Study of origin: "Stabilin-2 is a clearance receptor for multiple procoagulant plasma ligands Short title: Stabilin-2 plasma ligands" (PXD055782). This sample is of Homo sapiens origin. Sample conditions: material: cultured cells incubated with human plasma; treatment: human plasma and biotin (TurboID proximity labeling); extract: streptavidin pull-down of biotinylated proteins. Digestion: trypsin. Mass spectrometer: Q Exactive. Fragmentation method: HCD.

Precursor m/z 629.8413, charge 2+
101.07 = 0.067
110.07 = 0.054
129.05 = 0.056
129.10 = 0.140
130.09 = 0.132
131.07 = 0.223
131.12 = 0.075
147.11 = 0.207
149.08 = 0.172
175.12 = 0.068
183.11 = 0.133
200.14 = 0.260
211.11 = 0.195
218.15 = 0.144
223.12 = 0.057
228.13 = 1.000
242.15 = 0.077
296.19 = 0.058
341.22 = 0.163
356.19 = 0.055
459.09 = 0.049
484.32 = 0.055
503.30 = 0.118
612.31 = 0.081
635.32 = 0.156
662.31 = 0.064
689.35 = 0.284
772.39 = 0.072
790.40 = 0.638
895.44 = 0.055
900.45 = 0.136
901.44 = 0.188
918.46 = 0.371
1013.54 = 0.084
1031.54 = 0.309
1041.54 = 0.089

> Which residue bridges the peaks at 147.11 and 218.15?
With a residue mass of 71.04, alanine (A) matches the gap of 71.04.

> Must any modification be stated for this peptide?
No, there is none to report.

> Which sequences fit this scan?
LNLQTGEREAK (confidence 99%)

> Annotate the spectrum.
101.07: Q immonium; 129.10: y1-H2O; 130.09: y1-NH3; 147.11: y1; 200.14: a2; 211.11: b2-NH3; 218.15: y2; 228.13: b2; 242.15: int LQ; 341.22: b3; 356.19: int NLQ; 503.30: y4; 689.35: y6; 772.39: y7-H2O; 790.40: y7; 900.45: y8-H2O; 901.44: y8-NH3; 918.46: y8; 1013.54: y9-H2O; 1031.54: y9